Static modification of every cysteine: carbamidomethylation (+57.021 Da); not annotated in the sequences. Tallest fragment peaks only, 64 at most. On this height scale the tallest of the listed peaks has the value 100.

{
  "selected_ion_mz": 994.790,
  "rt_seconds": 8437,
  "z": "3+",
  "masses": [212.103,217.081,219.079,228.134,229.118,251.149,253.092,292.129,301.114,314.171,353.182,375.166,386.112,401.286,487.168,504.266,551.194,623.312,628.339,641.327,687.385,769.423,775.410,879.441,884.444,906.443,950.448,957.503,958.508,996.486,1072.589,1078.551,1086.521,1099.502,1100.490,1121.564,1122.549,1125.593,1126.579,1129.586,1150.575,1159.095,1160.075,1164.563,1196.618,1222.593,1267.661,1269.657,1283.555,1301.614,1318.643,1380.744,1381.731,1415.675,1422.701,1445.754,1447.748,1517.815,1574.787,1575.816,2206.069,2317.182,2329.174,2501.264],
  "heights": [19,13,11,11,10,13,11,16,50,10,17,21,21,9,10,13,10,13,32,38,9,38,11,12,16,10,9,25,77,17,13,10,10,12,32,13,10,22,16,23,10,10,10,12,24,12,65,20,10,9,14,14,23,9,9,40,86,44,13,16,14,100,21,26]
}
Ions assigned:
ion	m/z
y4	504.266
y5	641.327
y6	769.423
y7	884.444
y10	1125.593
y11	1196.618
y12	1267.661
y13	1380.744
y14	1517.815
b3	301.114
y5-H2O	623.312
Matches:
1) NADMSEEMQEDAIHIAAGAIDKHDLEK via the M+1 peak: 0.80
2) NADMSEEMQ[Deamidated]EDAIHIAAGAIDKHDLEK: 0.10
The 1 Da shift has two readings: isotope or deamidation.
Species: Schistosoma mansoni | Neutral mass: 2981.348 Da (M+1 peak)

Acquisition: Taxon: Schistosoma mansoni. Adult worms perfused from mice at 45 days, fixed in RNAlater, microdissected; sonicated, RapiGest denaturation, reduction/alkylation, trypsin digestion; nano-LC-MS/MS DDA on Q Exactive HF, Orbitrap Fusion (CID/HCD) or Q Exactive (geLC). Proteins were subjected to digestion with trypsin.